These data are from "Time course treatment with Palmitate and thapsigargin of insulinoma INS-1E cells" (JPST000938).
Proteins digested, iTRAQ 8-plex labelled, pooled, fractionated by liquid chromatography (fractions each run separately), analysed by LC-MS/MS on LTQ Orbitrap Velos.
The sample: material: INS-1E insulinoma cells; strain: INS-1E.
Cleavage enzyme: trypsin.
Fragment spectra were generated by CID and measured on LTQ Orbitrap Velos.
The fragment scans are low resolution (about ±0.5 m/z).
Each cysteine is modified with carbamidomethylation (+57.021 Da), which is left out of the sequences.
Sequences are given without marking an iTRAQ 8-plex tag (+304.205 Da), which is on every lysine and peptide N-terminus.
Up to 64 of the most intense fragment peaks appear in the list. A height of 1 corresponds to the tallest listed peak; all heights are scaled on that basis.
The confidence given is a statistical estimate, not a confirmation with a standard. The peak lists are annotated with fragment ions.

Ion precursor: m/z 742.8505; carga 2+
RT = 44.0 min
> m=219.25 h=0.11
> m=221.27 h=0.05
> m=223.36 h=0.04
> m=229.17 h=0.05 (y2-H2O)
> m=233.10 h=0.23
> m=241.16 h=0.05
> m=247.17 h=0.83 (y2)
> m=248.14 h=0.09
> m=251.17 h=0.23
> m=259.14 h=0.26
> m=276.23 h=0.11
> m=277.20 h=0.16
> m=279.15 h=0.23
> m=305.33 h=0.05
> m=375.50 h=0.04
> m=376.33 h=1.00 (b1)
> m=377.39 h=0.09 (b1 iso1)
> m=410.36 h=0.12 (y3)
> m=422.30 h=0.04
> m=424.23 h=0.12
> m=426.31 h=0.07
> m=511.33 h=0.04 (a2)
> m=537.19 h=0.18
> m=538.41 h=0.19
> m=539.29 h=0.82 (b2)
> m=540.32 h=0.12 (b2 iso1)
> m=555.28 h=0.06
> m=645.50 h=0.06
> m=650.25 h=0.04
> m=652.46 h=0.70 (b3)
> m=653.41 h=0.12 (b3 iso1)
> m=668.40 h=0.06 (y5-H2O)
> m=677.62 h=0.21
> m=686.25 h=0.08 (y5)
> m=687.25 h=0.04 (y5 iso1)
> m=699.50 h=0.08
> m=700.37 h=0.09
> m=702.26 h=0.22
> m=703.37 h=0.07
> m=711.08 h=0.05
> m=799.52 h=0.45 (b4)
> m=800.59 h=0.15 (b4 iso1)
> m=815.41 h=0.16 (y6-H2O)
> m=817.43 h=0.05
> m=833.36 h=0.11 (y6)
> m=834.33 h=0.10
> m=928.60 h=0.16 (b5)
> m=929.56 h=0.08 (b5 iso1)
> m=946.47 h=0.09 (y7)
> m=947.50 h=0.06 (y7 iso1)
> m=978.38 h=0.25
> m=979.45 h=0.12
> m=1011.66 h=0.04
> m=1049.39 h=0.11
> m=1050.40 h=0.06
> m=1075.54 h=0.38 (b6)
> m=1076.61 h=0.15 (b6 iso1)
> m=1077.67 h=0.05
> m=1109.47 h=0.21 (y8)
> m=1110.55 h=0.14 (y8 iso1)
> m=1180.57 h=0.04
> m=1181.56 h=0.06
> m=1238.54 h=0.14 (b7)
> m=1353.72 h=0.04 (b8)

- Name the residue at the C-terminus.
  It is leucine or isoleucine (L/I).

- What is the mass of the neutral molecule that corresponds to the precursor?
  Evaluating 2 × (m/z − 1.00728) gives 1483.686 Da.

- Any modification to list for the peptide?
  Yes, it is modified: oxidation on M4 and oxidation on M6.

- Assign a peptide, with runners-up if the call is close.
  AYLM(ox)EM(ox)YDI
Confidence: 99%

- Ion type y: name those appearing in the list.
  y2, y3, y5, y6, y7 and y8.

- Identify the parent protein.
  Src kinase-associated phosphoprotein 2 (Skap2, Q920G0, Rattus norvegicus), residues 350 to 358.